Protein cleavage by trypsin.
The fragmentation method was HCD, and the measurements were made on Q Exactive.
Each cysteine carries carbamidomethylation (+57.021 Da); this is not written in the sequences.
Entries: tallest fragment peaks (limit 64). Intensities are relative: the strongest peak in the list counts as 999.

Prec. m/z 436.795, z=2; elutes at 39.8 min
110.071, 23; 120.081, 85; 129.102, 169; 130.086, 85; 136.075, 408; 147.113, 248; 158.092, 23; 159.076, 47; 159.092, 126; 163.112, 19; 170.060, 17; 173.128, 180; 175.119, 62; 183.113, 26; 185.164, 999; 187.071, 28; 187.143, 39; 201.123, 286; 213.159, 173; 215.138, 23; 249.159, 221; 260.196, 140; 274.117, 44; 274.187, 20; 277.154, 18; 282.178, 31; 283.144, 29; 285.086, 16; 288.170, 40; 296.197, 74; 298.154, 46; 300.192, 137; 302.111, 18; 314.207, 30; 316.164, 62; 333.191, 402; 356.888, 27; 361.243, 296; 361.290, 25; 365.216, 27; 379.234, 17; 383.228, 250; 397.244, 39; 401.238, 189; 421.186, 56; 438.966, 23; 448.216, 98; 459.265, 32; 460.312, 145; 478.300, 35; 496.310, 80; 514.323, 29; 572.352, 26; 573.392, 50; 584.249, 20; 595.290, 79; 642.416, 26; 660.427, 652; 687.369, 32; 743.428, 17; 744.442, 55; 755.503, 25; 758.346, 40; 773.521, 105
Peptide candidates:
  VISIVTLK 0.99
Mods: none
Elemental formula: C41H77N9O11
Bond coverage: 6 of 7
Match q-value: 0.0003
Measured neutral mass: 871.575 Da
Stretches of unproven order: V1-I2
Fragment ions: {"a2": 185.164, "y6": 660.427, "y3": 361.243, "int. IS": 201.123, "y1": 147.113, "int. SIVT": 401.238, "int. IS-CO": 173.128, "b2": 213.159, "y1-H2O": 129.102, "y4": 460.312, "y2": 260.196, "b3": 300.192, "y1-NH3": 130.086, "int. ISI-H2O": 296.197, "y5": 573.392, "int. TL-CO": 187.143, "b3-H2O": 282.178, "int. ISI": 314.207, "int. IS-H2O": 183.113, "y6-H2O": 642.416, "y7-H2O": 755.503, "int. TL": 215.138}